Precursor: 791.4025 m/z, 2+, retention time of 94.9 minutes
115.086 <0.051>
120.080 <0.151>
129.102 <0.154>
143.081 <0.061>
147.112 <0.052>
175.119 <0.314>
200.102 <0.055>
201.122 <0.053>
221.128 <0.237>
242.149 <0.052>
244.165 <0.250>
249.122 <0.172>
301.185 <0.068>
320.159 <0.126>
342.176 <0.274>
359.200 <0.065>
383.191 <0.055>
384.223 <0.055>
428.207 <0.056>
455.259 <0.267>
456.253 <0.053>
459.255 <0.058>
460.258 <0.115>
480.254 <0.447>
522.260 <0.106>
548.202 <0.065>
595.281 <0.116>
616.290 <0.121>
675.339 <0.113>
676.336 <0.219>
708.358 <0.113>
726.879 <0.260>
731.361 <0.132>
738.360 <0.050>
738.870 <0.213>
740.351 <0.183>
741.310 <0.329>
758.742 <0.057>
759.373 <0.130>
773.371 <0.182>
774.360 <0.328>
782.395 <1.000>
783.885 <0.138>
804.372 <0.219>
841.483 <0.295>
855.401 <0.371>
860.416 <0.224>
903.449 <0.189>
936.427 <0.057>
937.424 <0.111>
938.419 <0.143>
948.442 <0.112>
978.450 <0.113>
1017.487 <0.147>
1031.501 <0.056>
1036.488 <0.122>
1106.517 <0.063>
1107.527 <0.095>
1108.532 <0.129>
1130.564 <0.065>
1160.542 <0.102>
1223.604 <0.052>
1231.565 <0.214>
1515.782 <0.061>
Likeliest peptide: ERENPDLLAGQPSR, probability 90%
Mods: none
Chemical formula: C65H108N22O24
Matched intensity: 26%
Measured neutral mass: 1580.790 Da
Fragment matches: {"prec-H2O++": 782.395, "b6+": 741.310, "y1+": 175.119, "y8+": 841.483, "y3-NH3+": 342.176, "y13++": 726.879, "y3+": 359.200, "b11+": 1223.604, "internal LAG": 242.149}

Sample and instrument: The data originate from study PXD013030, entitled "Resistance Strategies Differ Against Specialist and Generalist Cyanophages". Experimental condition: organism: Synechococcus; treatment: cyanophage infection. Proteins were digested with trypsin. Mass spectrometer Q Exactive, fragmentation HCD.